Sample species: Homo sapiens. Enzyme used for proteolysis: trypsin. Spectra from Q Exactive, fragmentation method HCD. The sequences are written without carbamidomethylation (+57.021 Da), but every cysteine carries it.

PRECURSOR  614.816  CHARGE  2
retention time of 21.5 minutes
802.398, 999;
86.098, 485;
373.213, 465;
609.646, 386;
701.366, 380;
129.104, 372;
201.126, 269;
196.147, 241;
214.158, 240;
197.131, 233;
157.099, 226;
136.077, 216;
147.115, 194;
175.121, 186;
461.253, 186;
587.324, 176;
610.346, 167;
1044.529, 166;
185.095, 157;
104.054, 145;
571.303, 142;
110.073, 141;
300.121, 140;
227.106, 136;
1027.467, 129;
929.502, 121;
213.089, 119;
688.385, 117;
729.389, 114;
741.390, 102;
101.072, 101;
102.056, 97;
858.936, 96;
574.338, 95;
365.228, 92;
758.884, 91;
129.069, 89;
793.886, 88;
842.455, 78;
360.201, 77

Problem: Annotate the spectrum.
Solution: 147.115 is y1 +K, 373.213 is y3 +PE, 729.389 is y6 +ENI, 842.455 is y7 +L, 929.502 is y8 +S, 1044.529 is y9 +D, 571.303 is y10^2 +P, 185.095 is b2 +SP, 300.121 is b3 +D, 129.104 is y1-H2O, 157.099 is a2, 86.098 is imm(L/I), 102.056 is imm(E)

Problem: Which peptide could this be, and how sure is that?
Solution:
#1 SPDSLENIPEK (high)

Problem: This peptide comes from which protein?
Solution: Transforming protein RhoA (RHOA, P61586), residues 88 to 98 (not unique: other genes encoding it, 2).

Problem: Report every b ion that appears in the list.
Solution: b2 and b3.

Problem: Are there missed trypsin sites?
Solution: No missed cleavages.